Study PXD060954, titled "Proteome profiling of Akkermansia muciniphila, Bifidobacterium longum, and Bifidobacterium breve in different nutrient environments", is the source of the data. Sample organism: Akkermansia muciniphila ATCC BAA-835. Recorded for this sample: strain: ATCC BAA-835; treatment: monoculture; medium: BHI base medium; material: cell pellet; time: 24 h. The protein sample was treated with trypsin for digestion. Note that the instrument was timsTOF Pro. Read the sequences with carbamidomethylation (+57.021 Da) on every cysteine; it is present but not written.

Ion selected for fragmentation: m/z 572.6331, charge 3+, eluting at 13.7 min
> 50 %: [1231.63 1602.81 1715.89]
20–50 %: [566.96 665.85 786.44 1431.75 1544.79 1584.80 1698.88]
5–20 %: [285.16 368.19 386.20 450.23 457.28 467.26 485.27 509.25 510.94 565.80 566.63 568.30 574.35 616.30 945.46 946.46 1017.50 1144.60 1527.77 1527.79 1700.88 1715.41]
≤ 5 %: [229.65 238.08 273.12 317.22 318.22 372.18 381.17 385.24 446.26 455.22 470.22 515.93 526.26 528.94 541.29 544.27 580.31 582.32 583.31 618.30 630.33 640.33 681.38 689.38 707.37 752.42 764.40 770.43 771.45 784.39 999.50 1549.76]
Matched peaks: y_3 (317.22), y_4 (446.26), y_5 (574.35), y_6 (689.38), y_7 (786.44), y_8 (946.46), y_9 (1017.50), y_9++ (509.25), y_10++ (565.80), y_11 (1231.63), y_12++ (665.85), y_13 (1431.75), y_14+++ (515.93), y_15 (1602.81), b_3 (285.16), b_4 (386.20), b_5 (485.27), b_8 (770.43), y_9-H2O (999.50), y_13-H2O++ (707.37), y_14-H2O (1527.79), y_14-H2O++ (764.40), y_15-H2O (1584.80), b_4-H2O (368.19), b_5-H2O (467.26), b_6-H2O (568.30), b_7-H2O (681.38), b_8-H2O (752.42), a_5 (457.28), parent-H2O+++ (566.63), parent-NH3+++ (566.96), parent (1715.89), internal-GNT (273.12), internal-GNTV (372.18), internal-VTIA (385.24), internal-PDKE (470.22), internal-PDKEL (583.31), internal-PDKELG (640.33)
Sequence: LGNTVTIACPDKELGK
Confidence: 0.90
Mass error: -8.7 ppm
Intensity explained: 75%
Cleavages seen: 13 of 15
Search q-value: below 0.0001
From protein: Beta-hexosaminidase Amuc_2136 (Amuc_2136, B2UPR7)
Location: 129-144
Species: Akkermansia muciniphila